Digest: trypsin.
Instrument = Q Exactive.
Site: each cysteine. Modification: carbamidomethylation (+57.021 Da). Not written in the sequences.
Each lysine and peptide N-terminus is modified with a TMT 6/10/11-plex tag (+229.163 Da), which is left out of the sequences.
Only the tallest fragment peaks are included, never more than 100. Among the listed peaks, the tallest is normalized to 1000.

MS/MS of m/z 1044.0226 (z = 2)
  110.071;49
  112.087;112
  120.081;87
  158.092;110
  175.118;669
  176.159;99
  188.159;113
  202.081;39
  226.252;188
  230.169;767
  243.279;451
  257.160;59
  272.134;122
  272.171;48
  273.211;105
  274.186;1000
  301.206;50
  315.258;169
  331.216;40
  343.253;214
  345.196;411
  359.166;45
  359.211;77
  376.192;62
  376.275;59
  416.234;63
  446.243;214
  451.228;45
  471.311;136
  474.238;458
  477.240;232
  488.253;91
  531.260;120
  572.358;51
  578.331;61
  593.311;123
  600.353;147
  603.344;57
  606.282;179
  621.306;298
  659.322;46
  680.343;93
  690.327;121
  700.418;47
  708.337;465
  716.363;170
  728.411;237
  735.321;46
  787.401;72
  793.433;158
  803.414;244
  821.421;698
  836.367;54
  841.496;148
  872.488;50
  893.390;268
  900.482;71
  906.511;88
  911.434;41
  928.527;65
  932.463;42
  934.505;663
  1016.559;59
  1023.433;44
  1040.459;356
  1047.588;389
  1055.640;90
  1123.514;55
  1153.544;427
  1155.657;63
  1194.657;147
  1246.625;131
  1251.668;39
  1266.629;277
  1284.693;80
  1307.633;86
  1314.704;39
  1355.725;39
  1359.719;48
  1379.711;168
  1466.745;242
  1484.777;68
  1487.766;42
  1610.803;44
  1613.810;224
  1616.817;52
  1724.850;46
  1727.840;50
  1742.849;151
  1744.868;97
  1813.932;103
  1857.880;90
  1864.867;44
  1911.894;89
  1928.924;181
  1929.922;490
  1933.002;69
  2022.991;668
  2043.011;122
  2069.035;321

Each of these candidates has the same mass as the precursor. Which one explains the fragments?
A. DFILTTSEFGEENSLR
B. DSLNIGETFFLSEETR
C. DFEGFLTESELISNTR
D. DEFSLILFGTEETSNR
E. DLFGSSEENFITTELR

Which one? D, DEFSLILFGTEETSNR. Matched b and y ions by option: 3 for A, 4 for B, 7 for C, 24 for D and 3 for E.

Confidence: 90%
Assigned peaks:
m/z 112.09: imm. R-NH3
m/z 120.08: imm. F
m/z 158.09: y(1)-NH3
m/z 175.12: y(1)
m/z 202.08: int SN
m/z 230.17: whole tag
m/z 272.13: y(2)-NH3
m/z 345.20: b(1)
m/z 359.17: y(3)-NH3
m/z 376.19: y(3)
m/z 446.24: a(2)
m/z 474.24: b(2)
m/z 477.24: y(4)
m/z 593.31: a(3)
m/z 606.28: y(5)
m/z 621.31: b(3)
m/z 680.34: a(4)
m/z 690.33: b(4)-H2O
m/z 708.34: b(4)
m/z 735.32: y(6)
m/z 803.41: b(5)-H2O
m/z 821.42: b(5)
m/z 836.37: y(7)
m/z 893.39: y(8)
m/z 906.51: a(6)
m/z 934.51: b(6)
m/z 1023.43: y(9)-NH3
m/z 1040.46: y(9)
m/z 1047.59: b(7)
m/z 1153.54: y(10)
m/z 1194.66: b(8)
m/z 1251.67: b(9)
m/z 1266.63: y(11)
m/z 1379.71: y(12)
m/z 1466.75: y(13)
m/z 1610.80: b(12)
m/z 1613.81: y(14)
m/z 1724.85: y(15)-H2O
m/z 1742.85: y(15)